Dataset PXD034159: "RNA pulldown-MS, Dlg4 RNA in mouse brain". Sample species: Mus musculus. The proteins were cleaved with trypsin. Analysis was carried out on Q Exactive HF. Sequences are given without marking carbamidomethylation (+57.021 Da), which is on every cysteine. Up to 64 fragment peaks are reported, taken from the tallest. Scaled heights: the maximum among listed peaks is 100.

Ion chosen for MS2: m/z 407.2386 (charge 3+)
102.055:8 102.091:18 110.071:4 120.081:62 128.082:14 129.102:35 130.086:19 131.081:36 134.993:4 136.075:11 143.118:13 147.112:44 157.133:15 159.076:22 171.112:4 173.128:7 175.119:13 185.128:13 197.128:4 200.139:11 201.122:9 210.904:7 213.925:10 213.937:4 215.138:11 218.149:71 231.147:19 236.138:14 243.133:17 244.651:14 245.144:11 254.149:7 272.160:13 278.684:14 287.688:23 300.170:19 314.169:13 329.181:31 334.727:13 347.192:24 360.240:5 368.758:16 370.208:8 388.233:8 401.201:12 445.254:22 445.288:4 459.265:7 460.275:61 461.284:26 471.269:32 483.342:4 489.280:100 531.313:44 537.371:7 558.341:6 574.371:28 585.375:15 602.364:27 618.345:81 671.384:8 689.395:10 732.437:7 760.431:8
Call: TIKTSSGEIKR 0.45
Measured neutral mass: 1218.694 Da
Explained peaks: imm(E) = 102.055; y1 = 175.119; b2-H2O = 197.128; y3-NH3^2 = 200.139; b2 = 215.138; b7-H2O^2 = 329.181; b5 = 531.313; y5 = 602.364; b6 = 618.345; y6-H2O = 671.384; y6 = 689.395